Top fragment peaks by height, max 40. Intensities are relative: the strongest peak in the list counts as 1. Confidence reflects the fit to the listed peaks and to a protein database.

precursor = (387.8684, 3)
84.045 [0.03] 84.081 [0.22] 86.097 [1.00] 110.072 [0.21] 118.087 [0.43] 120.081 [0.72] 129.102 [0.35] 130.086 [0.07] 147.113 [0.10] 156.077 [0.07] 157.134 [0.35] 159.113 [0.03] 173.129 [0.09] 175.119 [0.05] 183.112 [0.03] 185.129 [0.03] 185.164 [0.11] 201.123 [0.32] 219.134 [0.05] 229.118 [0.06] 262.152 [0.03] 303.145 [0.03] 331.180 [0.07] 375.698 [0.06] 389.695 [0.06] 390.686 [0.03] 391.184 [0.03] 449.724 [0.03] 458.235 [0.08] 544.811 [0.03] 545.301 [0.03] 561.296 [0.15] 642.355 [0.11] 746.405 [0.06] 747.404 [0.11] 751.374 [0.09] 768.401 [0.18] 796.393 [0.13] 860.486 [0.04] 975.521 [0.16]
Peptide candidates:
1. TKHENSVFTV (65%)
Observed mass: 1160.583 Da
Identified fragments: 118.087 = y(1); 219.134 = y(2); 796.393 = b(7); 201.123 = y(2)-H2O; 389.695 = b(7)-H2O++; 768.401 = a(7); 84.045 = Imm-E-H2O; 84.081 = Imm-K-NH3; 110.072 = Imm-H; 120.081 = Imm-F

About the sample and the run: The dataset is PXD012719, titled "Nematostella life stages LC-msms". This sample is of Nematostella vectensis origin. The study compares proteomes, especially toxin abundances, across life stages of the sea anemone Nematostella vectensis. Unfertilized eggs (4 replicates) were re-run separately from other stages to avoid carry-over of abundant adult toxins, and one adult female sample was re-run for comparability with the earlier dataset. The protein sample was treated with trypsin for digestion. The data come from Q Exactive. Note that fragments of known charge are reported as if singly charged.